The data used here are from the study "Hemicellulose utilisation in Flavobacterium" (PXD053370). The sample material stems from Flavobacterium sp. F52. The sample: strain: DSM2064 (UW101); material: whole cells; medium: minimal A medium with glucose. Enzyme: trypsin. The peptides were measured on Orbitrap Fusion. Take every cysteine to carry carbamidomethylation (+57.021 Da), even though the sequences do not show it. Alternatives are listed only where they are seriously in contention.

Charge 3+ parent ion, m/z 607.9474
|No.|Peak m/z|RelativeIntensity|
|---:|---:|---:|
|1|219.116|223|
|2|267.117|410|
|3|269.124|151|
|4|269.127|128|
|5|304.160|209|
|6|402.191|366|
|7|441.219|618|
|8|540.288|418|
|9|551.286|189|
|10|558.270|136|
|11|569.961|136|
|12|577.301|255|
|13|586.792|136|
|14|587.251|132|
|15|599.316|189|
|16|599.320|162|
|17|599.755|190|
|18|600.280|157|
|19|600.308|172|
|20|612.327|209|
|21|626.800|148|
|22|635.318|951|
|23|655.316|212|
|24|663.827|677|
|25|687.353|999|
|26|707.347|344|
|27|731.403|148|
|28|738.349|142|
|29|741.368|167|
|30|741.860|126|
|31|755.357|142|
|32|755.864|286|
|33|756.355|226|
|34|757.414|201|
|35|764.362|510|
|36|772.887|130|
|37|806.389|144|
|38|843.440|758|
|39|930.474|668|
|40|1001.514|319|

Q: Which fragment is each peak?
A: 267.12 a2; 269.12 int. PGN; 304.16 y2; 441.22 y3; 540.29 y4; 586.79 y11^2; 626.80 y12-17^2; 635.32 y12^2; 655.32 y13-17^2; 663.83 y13^2; 687.35 y5; 707.35 y14^2; 755.36 y15-18^2; 764.36 y15^2; 843.44 y7; 930.47 y8; 1001.51 y9

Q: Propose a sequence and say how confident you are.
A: YMNSGPGNASGVFVHER (99%)

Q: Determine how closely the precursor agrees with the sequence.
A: Theory gives m/z 607.9494; the error is then -3.3 ppm.

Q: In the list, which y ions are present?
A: y2, y3, y4, y5, y7, y8, y9, y11, y12, y13, y14 and y15.

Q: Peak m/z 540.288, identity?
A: m/z 540.288 is due to y4, that is, the last 4 residues (VHER), charge 1+.